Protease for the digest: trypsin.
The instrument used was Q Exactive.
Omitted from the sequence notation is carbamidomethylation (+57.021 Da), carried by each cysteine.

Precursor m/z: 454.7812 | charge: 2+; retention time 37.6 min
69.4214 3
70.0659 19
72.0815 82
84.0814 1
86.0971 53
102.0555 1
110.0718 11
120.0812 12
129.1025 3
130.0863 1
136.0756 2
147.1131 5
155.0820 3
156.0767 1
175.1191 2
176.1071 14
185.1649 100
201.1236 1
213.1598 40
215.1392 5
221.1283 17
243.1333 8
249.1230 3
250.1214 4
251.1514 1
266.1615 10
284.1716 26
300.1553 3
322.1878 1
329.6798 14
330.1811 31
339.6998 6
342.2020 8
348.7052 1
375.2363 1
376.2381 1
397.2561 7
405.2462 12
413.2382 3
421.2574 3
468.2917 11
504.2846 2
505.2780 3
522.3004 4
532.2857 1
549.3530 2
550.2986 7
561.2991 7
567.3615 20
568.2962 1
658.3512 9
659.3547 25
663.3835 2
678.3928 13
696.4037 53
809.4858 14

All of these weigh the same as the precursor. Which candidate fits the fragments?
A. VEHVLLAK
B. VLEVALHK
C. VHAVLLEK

It is B, VLEVALHK. Compare the matched b and y ions: 3 for A, 11 for B and 3 for C.

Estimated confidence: 0.99
Labelled peaks: 72.0815 (imm V), 84.0814 (imm K-NH3), 86.0971 (imm L/I), 102.0555 (imm E), 110.0718 (imm H), 129.1025 (y1-H2O), 130.0863 (y1-NH3), 147.1131 (y1), 185.1649 (a2), 213.1598 (b2), 215.1392 (internal LE-CO), 243.1333 (internal LE), 251.1514 (internal LH), 266.1615 (y2-H2O), 284.1716 (y2), 300.1553 (internal EVA), 322.1878 (internal ALH), 339.6998 (y6-H2O^2), 342.2020 (b3), 348.7052 (y6^2), 397.2561 (y3), 405.2462 (y7^2), 413.2382 (internal LEVA), 421.2574 (internal VALH), 468.2917 (y4), 567.3615 (y5), 678.3928 (y6-H2O), 696.4037 (y6), 809.4858 (y7)